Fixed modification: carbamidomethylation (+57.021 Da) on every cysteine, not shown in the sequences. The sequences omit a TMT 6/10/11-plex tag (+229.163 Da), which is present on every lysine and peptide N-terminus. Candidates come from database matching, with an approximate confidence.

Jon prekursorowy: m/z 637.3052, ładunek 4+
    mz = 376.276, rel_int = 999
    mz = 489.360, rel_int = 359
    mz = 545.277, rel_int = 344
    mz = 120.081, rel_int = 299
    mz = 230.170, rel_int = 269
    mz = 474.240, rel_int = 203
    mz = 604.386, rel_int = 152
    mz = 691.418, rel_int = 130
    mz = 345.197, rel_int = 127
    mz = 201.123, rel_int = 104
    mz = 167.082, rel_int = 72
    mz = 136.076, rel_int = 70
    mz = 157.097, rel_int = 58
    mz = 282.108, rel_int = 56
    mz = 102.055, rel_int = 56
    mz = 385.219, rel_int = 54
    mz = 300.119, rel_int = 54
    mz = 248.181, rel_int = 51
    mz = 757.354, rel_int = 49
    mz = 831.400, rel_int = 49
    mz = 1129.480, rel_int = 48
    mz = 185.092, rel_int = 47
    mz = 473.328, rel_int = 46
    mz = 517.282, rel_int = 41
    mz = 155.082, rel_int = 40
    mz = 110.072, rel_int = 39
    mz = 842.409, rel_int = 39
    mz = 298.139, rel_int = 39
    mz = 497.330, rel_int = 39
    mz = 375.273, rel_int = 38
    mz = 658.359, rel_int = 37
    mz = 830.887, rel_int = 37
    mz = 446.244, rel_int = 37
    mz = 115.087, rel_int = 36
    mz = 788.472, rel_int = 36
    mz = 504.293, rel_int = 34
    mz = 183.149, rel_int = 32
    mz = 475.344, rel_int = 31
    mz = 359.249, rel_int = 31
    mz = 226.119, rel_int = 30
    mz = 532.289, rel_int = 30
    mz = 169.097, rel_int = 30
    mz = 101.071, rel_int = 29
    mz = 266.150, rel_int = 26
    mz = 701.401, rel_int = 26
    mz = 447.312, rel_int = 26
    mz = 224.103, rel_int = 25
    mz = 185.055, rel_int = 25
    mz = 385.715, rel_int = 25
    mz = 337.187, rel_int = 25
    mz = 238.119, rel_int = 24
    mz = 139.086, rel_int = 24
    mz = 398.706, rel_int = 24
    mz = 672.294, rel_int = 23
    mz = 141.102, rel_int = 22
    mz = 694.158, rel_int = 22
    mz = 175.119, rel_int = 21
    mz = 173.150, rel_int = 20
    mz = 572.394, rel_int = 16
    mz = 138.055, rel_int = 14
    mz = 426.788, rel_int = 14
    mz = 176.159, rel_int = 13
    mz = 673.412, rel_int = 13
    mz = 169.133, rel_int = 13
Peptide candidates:
* DEALS(+79.97)DGDDLRDFPSDLK, probability 99%
Modified residues: phosphorylation on S5 | Calculated monoisotopic mass: 2545.1991 Da | Matched intensity: 76% | Backbone bonds with an ion: 9 of 17 | Species: Homo sapiens | Precursor neutral mass: 2545.192 Da | Order not fixed by the main ion series: S5-F13
Matched peaks:
376.28  y1+
489.36  y2+
604.39  y3+
691.42  y4+
788.47  y5+
345.20  b1+
474.24  b2+
545.28  b3+
658.36  b4+
359.25  y1-NH3+
673.41  y4-H2O+
842.41  b6-H3PO4+
1129.48  b9-H3PO4+
757.35  b12-H3PO4++
830.89  b13-H3PO4++
446.24  a2+
157.10  internal PS-CO
167.08  internal PS-H2O
185.09  internal PS
282.11  internal PSD-H2O
300.12  internal PSD
385.22  internal DLR
532.29  internal LRDF
102.06  imm E
120.08  imm F
230.17  cleaved tag
831.40  b13-H3PO4++ isotope

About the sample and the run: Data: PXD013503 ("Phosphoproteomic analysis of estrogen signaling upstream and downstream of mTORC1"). This sample is of Homo sapiens origin. Sample details: strain: MCF-7; material: cells; mixed conditions: estrogen; estrogen plus rapamycin. Instrument used: Q Exactive.